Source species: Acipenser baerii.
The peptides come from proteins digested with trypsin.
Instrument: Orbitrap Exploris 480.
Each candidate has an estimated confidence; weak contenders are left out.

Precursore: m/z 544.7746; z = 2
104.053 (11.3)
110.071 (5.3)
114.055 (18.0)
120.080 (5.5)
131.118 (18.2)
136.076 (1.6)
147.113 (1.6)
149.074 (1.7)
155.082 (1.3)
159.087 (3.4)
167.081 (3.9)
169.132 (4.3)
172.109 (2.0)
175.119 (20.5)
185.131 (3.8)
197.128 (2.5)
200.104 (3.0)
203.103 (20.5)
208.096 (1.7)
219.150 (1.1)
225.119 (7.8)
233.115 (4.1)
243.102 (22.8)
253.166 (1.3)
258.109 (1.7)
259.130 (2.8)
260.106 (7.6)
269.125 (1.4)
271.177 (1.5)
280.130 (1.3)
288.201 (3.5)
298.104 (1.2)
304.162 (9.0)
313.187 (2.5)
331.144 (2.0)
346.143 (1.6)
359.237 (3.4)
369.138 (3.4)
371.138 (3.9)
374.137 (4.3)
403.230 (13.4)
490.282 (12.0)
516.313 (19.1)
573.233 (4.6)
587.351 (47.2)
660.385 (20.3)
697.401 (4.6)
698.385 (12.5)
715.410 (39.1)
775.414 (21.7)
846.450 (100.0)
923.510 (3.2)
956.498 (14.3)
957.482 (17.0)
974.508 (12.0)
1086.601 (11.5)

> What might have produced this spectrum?
[+42.0106]-AEMQALVER
Match probability: 99%

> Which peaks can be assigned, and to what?
mz,ion
175.12,y1 +R
304.16,y2 +E
403.23,y3 +V
516.31,y4 +L
587.35,y5 +A
715.41,y6 +Q
846.45,y7 +M
114.06,b1 +[+42.0106]-A
374.14,b3 +EM
573.23,b5 +QA
697.40,y6-H2O
698.39,y6-NH3
957.48,y8-H2O
346.14,a3
172.11,internal-QA-CO
200.10,internal-QA
260.11,internal-MQ
331.14,internal-MQA
104.05,imm. M
Probable second peptide in the scan: IQADAVMALR [z=2] - y2 288.20, b3 313.19, y4 490.28, y6 660.39, y7 775.41, y9 974.51